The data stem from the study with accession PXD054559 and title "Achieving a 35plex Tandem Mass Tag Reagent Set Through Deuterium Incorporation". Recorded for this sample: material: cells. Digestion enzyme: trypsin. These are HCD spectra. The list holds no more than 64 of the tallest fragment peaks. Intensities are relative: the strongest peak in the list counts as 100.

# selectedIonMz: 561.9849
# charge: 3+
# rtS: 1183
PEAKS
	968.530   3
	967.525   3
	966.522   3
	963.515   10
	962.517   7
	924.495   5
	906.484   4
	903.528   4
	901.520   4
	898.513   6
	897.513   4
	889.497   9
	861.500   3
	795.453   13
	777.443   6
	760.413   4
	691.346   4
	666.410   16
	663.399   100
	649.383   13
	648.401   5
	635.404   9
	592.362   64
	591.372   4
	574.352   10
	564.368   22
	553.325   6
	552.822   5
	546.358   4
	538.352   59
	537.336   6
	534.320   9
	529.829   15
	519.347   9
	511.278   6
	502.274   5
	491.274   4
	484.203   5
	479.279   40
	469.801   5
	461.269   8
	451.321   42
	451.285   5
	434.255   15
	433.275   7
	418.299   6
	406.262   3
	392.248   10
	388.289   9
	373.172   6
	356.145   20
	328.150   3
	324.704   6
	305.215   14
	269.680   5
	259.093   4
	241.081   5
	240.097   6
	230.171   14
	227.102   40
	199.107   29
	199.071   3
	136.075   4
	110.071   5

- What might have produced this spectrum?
  [+304.2071]-SSIAPEEQSK[+304.2071] - high, 99%

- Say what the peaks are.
  int PE-CO: 199.107
int PE: 227.102
int EE-H2O: 241.081
int EE: 259.093
y(2)++: 269.680
whole tag: 305.215
y(3)-H2O++: 324.704
int PEE: 356.145
b(1): 392.248
a(2): 451.285
y(1): 451.321
b(2)-H2O: 461.269
b(2): 479.279
int PEEQ: 484.203
y(6)-H2O++: 502.274
y(6)++: 511.278
y(2): 538.352
a(3): 564.368
b(3)-H2O: 574.352
b(3): 592.362
a(4): 635.404
y(3)-H2O: 648.401
y(3)-NH3: 649.383
b(4): 663.399
y(3): 666.410
y(4)-H2O: 777.443
y(4): 795.453
a(6): 861.500
b(6): 889.497
y(5)-H2O: 906.484
y(5): 924.495

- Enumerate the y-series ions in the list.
  y1, y2, y3, y4, y5 and y6.